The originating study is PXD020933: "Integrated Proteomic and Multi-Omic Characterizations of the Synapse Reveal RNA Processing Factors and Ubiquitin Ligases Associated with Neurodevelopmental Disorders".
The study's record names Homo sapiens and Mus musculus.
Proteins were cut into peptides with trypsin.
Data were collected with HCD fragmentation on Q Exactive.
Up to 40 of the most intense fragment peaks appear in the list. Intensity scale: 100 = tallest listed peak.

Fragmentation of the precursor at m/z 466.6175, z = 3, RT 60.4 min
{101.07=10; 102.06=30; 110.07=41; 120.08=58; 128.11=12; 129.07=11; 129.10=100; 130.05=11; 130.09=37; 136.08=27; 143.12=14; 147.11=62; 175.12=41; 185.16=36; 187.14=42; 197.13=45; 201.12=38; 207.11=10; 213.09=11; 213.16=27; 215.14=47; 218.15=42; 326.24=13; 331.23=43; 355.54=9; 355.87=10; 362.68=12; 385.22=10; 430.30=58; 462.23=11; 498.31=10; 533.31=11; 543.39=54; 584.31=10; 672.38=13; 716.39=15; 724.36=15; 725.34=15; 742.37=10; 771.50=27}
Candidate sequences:
* QKQLEDILVLAK (prob. 99%)
Mods: none
Elemental formula: C63H112N16O19
Theoretical neutral mass: 1396.8290 Da
Explained intensity: 63%
Backbone bonds with an ion: 8 of 11
Neutral mass: 1396.831 Da
Fragment annotation:
{101.07=10 a1; 102.06=30 Imm-E; 110.07=41 ?; 120.08=58 b2-H2O++; 128.11=12 ?; 129.07=11 ?; 129.10=100 y1-H2O; 130.05=11 ?; 130.09=37 y1-NH3; 136.08=27 ?; 143.12=14 ?; 147.11=62 y1; 175.12=41 ?; 185.16=36 int LV-CO; 187.14=42 ?; 197.13=45 ?; 201.12=38 y2-NH3; 207.11=10 ?; 213.09=11 ?; 213.16=27 int LV; 215.14=47 ?; 218.15=42 y2; 326.24=13 int ILV; 331.23=43 y3; 355.54=9 ?; 355.87=10 ?; 362.68=12 b6-H2O++; 385.22=10 b3; 430.30=58 y4; 462.23=11 ?; 498.31=10 ?; 533.31=11 ?; 543.39=54 y5; 584.31=10 ?; 672.38=13 ?; 716.39=15 ?; 724.36=15 b6-H2O; 725.34=15 b6-NH3; 742.37=10 b6; 771.50=27 y7}